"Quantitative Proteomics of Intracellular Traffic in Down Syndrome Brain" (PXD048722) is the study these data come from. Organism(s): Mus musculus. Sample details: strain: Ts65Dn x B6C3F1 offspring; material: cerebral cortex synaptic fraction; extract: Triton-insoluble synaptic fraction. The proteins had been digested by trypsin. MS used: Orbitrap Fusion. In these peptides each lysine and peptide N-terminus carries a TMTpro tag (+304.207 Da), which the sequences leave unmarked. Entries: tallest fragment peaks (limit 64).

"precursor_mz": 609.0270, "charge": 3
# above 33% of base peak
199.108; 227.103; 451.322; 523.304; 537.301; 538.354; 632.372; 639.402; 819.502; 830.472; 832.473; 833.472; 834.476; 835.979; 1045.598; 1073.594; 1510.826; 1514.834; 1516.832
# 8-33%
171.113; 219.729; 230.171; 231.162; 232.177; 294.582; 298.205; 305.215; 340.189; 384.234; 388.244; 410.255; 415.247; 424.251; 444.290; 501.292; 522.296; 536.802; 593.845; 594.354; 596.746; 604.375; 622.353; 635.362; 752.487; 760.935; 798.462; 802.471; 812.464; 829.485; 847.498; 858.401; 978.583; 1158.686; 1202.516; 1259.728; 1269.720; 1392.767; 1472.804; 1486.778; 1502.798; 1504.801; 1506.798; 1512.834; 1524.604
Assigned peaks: 451.32 y1; 538.35 y2; 639.40 y3; 752.49 y4; 978.58 y6; 231.16 b1^2; 847.50 b5; 424.25 b5^2; 1073.59 b7; 537.30 b7^2; 593.85 b8^2; 1259.73 y9-18; 632.37 b3-17; 829.49 b5-18; 830.47 b5-17; 415.25 b5-18^2; 1269.72 b9-18; 635.36 b9-18^2; 819.50 a5; 1045.60 a7; 171.11 int TP-28; 199.11 int TP; 227.10 int PE; 340.19 int PEL; 305.22 whole tag
Top hit: RSTPTPELTSK
Probability correct: 99%
Close rivals: -
Modifications: only the fixed ones
Chemical formula: C67[13C]14H139N17[15N]4O25
Theoretical neutral mass: 1824.0602 Da
Cleavages seen: 6 of 10
Neutral mass: 1824.059 Da
Order not fixed by the main ion series: S2-T5, P6-E7